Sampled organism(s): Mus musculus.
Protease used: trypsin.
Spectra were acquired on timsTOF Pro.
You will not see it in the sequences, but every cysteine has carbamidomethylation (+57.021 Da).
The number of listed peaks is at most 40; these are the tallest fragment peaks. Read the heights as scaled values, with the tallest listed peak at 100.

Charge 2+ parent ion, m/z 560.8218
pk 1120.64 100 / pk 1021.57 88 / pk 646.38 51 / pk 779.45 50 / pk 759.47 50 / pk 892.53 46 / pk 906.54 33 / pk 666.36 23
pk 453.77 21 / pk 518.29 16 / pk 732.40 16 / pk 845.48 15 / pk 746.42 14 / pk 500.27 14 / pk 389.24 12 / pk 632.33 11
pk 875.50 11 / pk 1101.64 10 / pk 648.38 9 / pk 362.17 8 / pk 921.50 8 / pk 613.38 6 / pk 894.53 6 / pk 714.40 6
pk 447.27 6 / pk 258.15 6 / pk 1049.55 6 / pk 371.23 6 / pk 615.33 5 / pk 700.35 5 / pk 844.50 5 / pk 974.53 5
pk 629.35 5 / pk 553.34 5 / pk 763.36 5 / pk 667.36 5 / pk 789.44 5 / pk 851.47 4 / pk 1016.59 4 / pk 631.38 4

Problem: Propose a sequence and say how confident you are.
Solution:
* VDFLKEIEK 99%

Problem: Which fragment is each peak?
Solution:
y2-H2O 258.15
b3 362.17
y3-H2O 371.23
y3 389.24
y7++ 453.77
y4-H2O 500.27
y4 518.29
y5-NH3 629.35
y5 646.38
b6-H2O 714.40
b6 732.40
y6 759.47
b7 845.48
y7 906.54
b8 974.53
y8 1021.57
precursor 1120.64

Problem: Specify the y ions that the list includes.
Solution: y3, y4, y5, y6, y7 and y8.

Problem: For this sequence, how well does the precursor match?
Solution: Calculated m/z: 560.8161; error: +10.2 ppm.